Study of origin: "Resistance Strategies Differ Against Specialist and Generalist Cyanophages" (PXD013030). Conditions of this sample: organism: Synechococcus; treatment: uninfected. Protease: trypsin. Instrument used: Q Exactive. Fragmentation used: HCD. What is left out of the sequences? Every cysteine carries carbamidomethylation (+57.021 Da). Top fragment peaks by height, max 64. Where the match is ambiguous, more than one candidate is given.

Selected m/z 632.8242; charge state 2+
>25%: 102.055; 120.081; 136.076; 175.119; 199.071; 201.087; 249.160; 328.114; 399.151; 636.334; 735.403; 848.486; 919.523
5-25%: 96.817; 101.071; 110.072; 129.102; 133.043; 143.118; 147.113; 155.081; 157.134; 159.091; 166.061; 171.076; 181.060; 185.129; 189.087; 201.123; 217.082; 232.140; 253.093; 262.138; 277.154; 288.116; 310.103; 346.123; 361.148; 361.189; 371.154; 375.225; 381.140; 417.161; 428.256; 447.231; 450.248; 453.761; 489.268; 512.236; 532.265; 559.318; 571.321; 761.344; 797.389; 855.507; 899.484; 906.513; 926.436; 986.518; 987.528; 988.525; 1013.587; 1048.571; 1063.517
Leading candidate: ESEAIVFNLDK - 99%
PTMs: none
Molecular formula: C56H89N13O20
Mass error: -0.7 ppm
Share of listed intensity explained: 57%
Bond coverage: 9 of 10
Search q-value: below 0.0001
Ions assigned:
102.06	a1
120.08	imm F
129.10	y1-H2O
147.11	y1
157.13	internal AI-CO
185.13	internal AI
189.09	a2
199.07	b2-H2O
201.09	internal EA
217.08	b2
262.14	y2
288.12	internal SEA
328.11	b3-H2O
346.12	b3
361.19	internal VFN
375.23	y3
399.15	b4-H2O
417.16	b4
489.27	y4
512.24	b5-H2O
636.33	y5
735.40	y6
848.49	y7
919.52	y8
1048.57	y9